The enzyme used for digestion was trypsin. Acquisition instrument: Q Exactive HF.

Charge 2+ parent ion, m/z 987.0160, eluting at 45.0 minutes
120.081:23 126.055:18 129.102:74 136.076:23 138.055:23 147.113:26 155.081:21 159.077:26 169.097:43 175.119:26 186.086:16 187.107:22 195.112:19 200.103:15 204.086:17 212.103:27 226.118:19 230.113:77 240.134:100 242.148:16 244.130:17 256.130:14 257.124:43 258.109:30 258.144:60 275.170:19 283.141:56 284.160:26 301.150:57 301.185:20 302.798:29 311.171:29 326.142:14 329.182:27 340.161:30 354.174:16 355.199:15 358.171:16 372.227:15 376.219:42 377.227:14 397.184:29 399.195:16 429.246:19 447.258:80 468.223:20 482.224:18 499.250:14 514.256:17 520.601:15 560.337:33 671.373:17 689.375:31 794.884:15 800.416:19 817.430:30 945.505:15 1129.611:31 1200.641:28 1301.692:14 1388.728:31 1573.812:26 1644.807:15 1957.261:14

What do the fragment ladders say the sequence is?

With m/z 987.0160 and charge 2+, the precursor has a neutral mass of 1972.017 Da.

y series (read from the C-terminus; start 19.018, water plus a proton):
y1 147.113: +128.095 = K
y2 275.170: +128.057 = Q
y3 376.219: +101.049 = T
y4 447.258: +71.039 = A
y5 560.337: +113.079 = L/I
y6 689.375: +129.038 = E
y7 817.430: +128.055 = Q
y8 945.505: +128.075 = Q
y10 1129.611: +184.106 = a gap that fits A + L/I (order open)
y11 1200.641: +71.030 = A
y12 1301.692: +101.051 = T
y13 1388.728: +87.036 = S
y ion 1573.812: +185.084 = a gap that fits A + N, or G + Q (order open)
Intact peptide (MH+) less the final y ion: 399.21 = an open gap

b series, read from the N-terminus, beginning at a proton (1.007):
b2 187.107: +186.100 = a gap that fits S + V (order open)
b3 258.144: +71.037 = A
b4 329.182: +71.038 = A
b ion 514.256: +185.074 = a gap that fits A + N, or G + Q (order open)

Across the two ladders, b 329.182 to the complement of y 1573.812: 71.04 = A
Across the two ladders, b 514.256 to the complement of y 1573.812: 114.04 = tentatively N, or G + G
Across the two ladders, b 514.256 to the complement of y 1388.728: 71.05 = A

These singly charged ions give only part of the sequence: (186.100 Da)AAA(114.04 Da)ASTA(184.106 Da)QQELATQK. Read L as L or I.

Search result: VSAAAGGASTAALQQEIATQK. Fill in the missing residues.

- VS: calculated 186.100, observed 186.100
- GG: calculated 114.043, observed 114.04
- AL: calculated 184.121, observed 184.106
The peptide's calculated mass is 1972.023 Da.

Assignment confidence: 0.99
Matched peaks: 147.113 y1; 275.170 y2; 376.219 y3; 447.258 y4; 560.337 y5; 689.375 y6; 817.430 y7; 945.505 y8; 1129.611 y10; 1200.641 y11; 1301.692 y12; 1388.728 y13; 1573.812 y16; 187.107 b2; 258.144 b3; 329.182 b4; 514.256 b7; 129.102 y1-H2O; 429.246 y4-H2O; 671.373 y6-H2O; 800.416 y7-NH3; 169.097 b2-H2O; 240.134 b3-H2O; 311.171 b4-H2O; 301.185 a4; 159.077 int. SA; 186.086 int. AGG; 200.103 int. AAG; 212.103 int. TQ-H2O; 226.118 int. TAA-H2O; 230.113 int. TQ; 242.148 int. LQ; 244.130 int. TAA; 257.124 int. QQ; 258.109 int. QE; 283.141 int. ATQ-H2O; 301.150 int. ATQ; 499.250 int. LQQE